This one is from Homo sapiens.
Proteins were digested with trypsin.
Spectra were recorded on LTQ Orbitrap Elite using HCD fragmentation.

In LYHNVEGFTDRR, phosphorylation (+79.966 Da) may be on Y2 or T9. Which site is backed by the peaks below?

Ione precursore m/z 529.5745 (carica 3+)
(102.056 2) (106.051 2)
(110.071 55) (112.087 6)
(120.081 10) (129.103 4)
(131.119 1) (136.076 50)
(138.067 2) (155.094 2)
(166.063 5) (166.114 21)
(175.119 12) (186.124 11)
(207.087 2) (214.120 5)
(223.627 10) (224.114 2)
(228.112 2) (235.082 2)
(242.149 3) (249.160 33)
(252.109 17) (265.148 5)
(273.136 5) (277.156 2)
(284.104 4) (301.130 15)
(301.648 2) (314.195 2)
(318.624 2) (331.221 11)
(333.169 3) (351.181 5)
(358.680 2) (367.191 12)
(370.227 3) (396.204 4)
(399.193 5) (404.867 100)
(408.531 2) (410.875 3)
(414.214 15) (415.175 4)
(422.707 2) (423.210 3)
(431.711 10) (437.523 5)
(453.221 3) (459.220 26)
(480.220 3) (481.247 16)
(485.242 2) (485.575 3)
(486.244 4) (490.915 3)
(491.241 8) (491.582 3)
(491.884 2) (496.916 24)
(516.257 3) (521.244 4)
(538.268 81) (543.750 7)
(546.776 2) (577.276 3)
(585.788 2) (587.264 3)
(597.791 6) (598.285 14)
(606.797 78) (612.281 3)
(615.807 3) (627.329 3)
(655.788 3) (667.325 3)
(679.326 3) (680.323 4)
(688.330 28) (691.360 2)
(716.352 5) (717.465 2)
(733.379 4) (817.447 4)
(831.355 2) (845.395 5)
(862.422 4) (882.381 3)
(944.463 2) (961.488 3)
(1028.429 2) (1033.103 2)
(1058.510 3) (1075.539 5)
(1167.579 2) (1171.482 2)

Take b3 at 414.214, y9++ at 587.264 and y10++ at 655.788: this evidence fits T9 and not Y2. LYHNVEGFT[+79.9663]DRR, modified at T9.

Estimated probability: 0.99
Ion assignments:
102.056,Imm-E
110.071,Imm-H
112.087,Imm-R-NH3
120.081,Imm-F
136.076,Imm-Y
166.114,y2++
175.119,y1
186.124,internal-NV-CO
214.120,internal-NV
223.627,y3++
224.114,internal-HN-CO
249.160,a2
252.109,internal-HN
265.148,y4-H3PO4++
273.136,internal-YH-CO
277.156,b2
301.130,internal-YH
314.195,y2-NH3
331.221,y2
351.181,internal-HNV
367.191,y6-H3PO4++
396.204,b3-H2O
414.214,b3
415.175,internal-YHN
431.711,y7-H3PO4++
480.220,internal-HNVE
481.247,y8-H3PO4++
491.884,y11+++
496.916,precursor-H3PO4+++
538.268,y9-H3PO4++
587.264,y9++
606.797,y10-H3PO4++
627.329,b5
655.788,y10++
688.330,y11-H3PO4++
733.379,y6-H3PO4
831.355,y6
862.422,y7-H3PO4
961.488,y8-H3PO4
1075.539,y9-H3PO4